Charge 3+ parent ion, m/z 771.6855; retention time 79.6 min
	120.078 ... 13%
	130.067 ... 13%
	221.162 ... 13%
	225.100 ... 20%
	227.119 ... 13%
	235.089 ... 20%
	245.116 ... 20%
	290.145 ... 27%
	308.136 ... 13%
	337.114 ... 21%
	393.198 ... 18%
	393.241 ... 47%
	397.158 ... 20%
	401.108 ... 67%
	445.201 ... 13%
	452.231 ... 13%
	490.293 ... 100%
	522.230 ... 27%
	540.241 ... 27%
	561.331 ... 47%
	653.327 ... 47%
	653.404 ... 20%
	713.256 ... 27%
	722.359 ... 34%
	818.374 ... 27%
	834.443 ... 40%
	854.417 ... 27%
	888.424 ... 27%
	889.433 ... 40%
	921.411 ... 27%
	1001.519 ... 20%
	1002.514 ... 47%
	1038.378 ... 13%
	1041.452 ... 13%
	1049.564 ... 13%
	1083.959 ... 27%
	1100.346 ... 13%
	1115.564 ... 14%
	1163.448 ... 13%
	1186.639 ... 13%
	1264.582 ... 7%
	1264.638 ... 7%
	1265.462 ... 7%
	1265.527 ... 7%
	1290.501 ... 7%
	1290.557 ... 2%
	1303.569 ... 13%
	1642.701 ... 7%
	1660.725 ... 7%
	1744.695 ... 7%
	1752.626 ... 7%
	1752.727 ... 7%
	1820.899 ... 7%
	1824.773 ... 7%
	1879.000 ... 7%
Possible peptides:
* HSDSIISNASC(triox)TTNC(cam)LAPFVK [80%]
* anything else [20%]
Neutral mass: 2312.035 Da
Peak assignments: 120.08: imm. F; 225.10: b2+; 490.29: y4+; 522.23: b5-H2O+; 540.24: b5+; 561.33: y5+; 653.33: b6+; 722.36: b7-H2O+; 834.44: y7+; 854.42: b8+; 1049.56: y9+; 1083.96: b20++; 1163.45: b11+; 1642.70: y15-H2O+; 1660.73: y15+; 1752.73: b16+

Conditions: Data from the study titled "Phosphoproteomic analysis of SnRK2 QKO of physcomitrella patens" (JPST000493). Experimental condition: organism: Physcomitrella patens. The digestion used trypsin. Spectra from TripleTOF 5600.